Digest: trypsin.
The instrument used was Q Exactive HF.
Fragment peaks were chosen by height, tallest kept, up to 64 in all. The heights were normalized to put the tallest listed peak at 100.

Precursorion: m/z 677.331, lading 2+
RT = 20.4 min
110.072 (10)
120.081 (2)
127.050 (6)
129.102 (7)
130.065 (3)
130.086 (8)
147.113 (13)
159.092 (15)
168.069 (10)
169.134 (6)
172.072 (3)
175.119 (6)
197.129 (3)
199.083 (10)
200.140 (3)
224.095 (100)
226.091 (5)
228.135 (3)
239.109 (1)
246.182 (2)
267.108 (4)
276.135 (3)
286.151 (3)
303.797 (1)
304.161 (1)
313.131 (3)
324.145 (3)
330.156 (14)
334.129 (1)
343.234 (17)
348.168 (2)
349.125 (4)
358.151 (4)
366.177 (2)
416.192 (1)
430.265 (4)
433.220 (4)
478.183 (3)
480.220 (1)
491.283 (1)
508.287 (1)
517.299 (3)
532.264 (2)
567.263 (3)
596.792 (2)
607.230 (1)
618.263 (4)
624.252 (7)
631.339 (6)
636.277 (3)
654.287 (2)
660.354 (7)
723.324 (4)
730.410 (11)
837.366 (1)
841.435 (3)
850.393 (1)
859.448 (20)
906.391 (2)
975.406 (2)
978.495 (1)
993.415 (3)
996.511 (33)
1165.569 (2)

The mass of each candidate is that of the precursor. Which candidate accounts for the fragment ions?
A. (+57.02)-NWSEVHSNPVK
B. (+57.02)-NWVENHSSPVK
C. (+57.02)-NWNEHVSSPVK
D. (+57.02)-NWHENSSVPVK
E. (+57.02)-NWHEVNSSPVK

E ((+57.02)-NWHEVNSSPVK).

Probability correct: 90%
Fragment ions: 147.11 is y1 | 246.18 is y2 | 343.23 is y3 | 430.27 is y4 | 517.30 is y5 | 631.34 is y6 | 730.41 is y7 | 859.45 is y8 | 996.51 is y9 | 172.07 is b1 | 358.15 is b2 | 624.25 is b4 | 723.32 is b5 | 837.37 is b6 | 129.10 is y1-H2O | 130.09 is y1-NH3 | 841.44 is y8-H2O | 978.50 is y9-H2O | 1165.57 is y10-NH3 | 478.18 is b3-NH3 | 607.23 is b4-NH3 | 906.39 is b7-H2O | 993.42 is b8-H2O | 330.16 is a2 | 169.13 is int PV-CO | 197.13 is int PV | 267.11 is int HE | 324.15 is int WH | 348.17 is int HEV-H2O | 366.18 is int HEV | 480.22 is int HEVN | 110.07 is immonium H | 159.09 is immonium W